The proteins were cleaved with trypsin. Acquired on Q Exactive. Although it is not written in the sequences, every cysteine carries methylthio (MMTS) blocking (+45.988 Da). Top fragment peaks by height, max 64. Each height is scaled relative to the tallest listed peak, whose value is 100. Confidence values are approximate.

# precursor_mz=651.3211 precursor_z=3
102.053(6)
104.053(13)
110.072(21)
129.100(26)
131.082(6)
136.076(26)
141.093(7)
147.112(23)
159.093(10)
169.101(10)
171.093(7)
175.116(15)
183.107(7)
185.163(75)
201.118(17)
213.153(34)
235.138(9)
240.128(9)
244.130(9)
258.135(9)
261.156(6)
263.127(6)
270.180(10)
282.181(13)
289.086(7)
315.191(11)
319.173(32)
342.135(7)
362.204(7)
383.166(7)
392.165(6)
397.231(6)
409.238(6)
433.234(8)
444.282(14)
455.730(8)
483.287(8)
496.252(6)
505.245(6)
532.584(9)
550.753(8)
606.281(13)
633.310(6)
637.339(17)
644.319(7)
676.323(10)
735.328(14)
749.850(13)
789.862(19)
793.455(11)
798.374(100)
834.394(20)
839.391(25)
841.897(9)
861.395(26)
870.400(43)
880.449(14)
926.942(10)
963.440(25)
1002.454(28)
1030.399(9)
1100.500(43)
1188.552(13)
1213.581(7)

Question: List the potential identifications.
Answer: VLGSPGNNLHEVETADGSR, probability 99%

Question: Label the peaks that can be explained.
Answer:
798.37	y15++
185.16	a2
870.40	y17++
1100.50	y10
319.17	y3
861.40	y17-H2O++
963.44	y9
110.07	Imm-H
834.39	y8
789.86	y15-NH3++
175.12	y1
735.33	y7
749.85	y14++
606.28	y6
270.18	b3
926.94	y18++
841.90	y16++
550.75	y10++
1213.58	y11
383.17	int PGNN
633.31	int PGNNLH
496.25	int PGNNL
Probably mixed in: ISVYYNEATGGK, 2+, precursor 651.32. Ions: y1 147.11, y3 261.16, y4 362.20, y7 676.32, y8 839.39, y9 1002.45, y11 1188.55